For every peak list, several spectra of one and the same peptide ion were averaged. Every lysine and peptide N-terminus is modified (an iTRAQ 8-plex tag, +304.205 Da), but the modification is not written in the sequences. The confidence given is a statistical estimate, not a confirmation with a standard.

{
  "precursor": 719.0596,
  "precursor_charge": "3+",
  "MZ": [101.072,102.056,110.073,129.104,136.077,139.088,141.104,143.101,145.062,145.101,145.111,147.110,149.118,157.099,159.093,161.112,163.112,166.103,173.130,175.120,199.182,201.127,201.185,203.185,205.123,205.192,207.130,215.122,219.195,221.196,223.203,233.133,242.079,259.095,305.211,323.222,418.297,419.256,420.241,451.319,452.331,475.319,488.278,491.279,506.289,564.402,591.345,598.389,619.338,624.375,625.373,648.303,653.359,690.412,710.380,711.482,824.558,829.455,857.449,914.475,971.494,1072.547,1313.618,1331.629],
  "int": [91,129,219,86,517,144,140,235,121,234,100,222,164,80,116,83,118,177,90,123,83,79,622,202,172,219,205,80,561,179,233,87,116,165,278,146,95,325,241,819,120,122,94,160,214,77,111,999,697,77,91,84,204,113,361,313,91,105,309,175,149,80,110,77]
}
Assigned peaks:
m/z 451.319: y1
m/z 598.389: y2
m/z 824.558: y4
m/z 419.256: b1
m/z 506.289: b2
m/z 653.359: b3
m/z 710.380: b4
m/z 857.449: b5
m/z 914.475: b6
m/z 971.494: b7
m/z 1072.547: b8
m/z 1331.629: b11
m/z 488.278: b2-H2O
m/z 1313.618: b11-H2O
m/z 829.455: a5
m/z 305.211: intact tag
m/z 452.331: y1 isotope
Leading candidate: NSFGFGGTN[+0.9840]GSLIFK (confidence 99%)
Molecular formula: C85[13C]14H151N23[15N]2O28
Explained intensity: 35%
Cleavages seen: 11 of 14
Source protein: 3-oxoacyl-[acyl-carrier-protein] synthase 2 (fabF, P0AAI5)
Organism: Escherichia coli

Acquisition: Organism of origin: Escherichia coli. Acquired with HCD fragmentation.